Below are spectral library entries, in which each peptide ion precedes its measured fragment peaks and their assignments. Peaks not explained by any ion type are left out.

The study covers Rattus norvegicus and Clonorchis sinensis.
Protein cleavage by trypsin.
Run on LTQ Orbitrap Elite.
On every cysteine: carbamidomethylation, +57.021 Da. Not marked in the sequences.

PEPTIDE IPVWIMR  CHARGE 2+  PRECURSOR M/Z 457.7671
104.052/8 <imm(M)>,
112.086/8 <imm(R-NH3)>,
158.092/9 <y1-NH3>,
159.090/28 <imm(W)>,
169.132/96 <PV-CO internal>,
175.118/56 <y1>,
183.148/16 <a2>,
197.127/27 <PV internal>,
211.143/13 <b2>,
217.136/7 <IM-CO internal>,
245.130/6 <IM internal>,
258.159/5 <VW-CO internal>,
272.174/23 <WI-CO internal>,
286.153/20 <VW internal>,
289.131/23 <y2-NH3>,
300.169/10 <WI internal>,
306.157/13 <y2>,
383.206/14 <PVW internal>,
399.239/5 <VWI internal>,
402.212/8 <y3-NH3>,
419.241/20 <y3>,
588.293/6 <y4-NH3>,
605.319/100 <y4>,
704.388/63 <y5>,
801.441/27 <y6>
Estimated confidence: confident, 99%

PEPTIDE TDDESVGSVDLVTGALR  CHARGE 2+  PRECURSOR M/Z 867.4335
158.094/15 <y1-NH3>,
159.076/24 <TG internal>,
175.118/71 <y1>,
189.085/18 <a2>,
199.071/19 <b2-H2O>,
217.081/57 <b2>,
245.075/34 <DE internal>,
314.096/47 <b3-H2O>,
332.106/66 <b3>,
416.264/15 <y4>,
517.308/24 <y5>,
729.458/61 <y7>,
844.486/30 <y8>,
943.551/15 <y9>,
1030.585/18 <y10>,
1087.600/100 <y11>,
1186.669/21 <y12>,
1273.700/31 <y13>
Estimated confidence: confident, 99%

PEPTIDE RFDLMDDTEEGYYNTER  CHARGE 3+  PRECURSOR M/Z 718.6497
102.055/26 <imm(E)>,
104.053/11 <imm(M)>,
120.082/24 <imm(F)>,
136.077/100 <imm(Y)>,
175.120/44 <y1>,
231.101/9 <TE internal>,
402.178/11 <b3-NH3>,
419.206/44 <b3>,
502.232/12 <y4-NH3>,
519.255/29 <y4>,
532.291/33 <b4>,
635.340/9 <a5>,
663.334/20 <b5>,
682.321/35 <y5>,
778.357/38 <b6>,
845.390/14 <y6>,
893.388/54 <b7>,
902.405/34 <y7>,
976.424/12 <b8-H2O>,
1031.449/17 <y8>,
1095.478/10 <a9>,
1123.483/10 <b9>
Estimated confidence: confident, 99%

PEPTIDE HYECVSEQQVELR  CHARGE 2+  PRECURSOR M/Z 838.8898
101.072/5 <imm(Q)>,
110.071/100 <imm(H)>,
133.043/7 <imm(C(cam))>,
136.076/17 <imm(Y)>,
158.092/8 <y1-NH3>,
175.119/34 <y1>,
217.082/7 <SE internal>,
232.114/6 <CV-CO internal>,
257.126/6 <QQ internal>,
260.108/5 <CV internal>,
271.179/5 <y2-NH3>,
273.134/85 <a2>,
288.203/29 <y2>,
293.113/6 <YE internal>,
301.129/58 <b2>,
345.140/8 <SEQ internal>,
412.161/31 <b3-H2O>,
430.169/8 <b3>,
453.142/6 <YEC internal>,
473.203/5 <SEQQ internal>,
590.202/7 <b4>,
644.376/5 <y5>,
772.434/11 <y6>,
901.474/6 <y7>,
988.504/19 <y8>,
1087.578/8 <y9>,
1247.608/18 <y10>,
1358.632/5 <y11-H2O>,
1376.647/23 <y11>,
1539.711/19 <y12>
Estimated confidence: confident, 99%

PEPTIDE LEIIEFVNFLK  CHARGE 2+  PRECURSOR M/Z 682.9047
120.081/22 <imm(F)>,
129.103/22 <y1-H2O>,
147.115/12 <y1>,
199.182/21 <II-CO internal>,
214.121/9 <VN internal>,
215.140/79 <a2>,
219.152/13 <FV-CO internal>,
227.179/10 <II internal>,
234.127/13 <NF-CO internal>,
243.135/100 <b2>,
247.147/8 <FV internal>,
249.127/10 <EF-CO internal>,
260.201/13 <y2>,
262.122/10 <NF internal>,
277.120/14 <EF internal>,
356.222/15 <b3>,
361.191/15 <FVN internal>,
375.205/10 <NFL internal>,
390.207/10 <IEF internal>,
407.270/7 <y3>,
508.259/5 <FVNF internal>,
521.312/10 <y4>,
896.498/8 <y7>
Estimated confidence: confident, 99%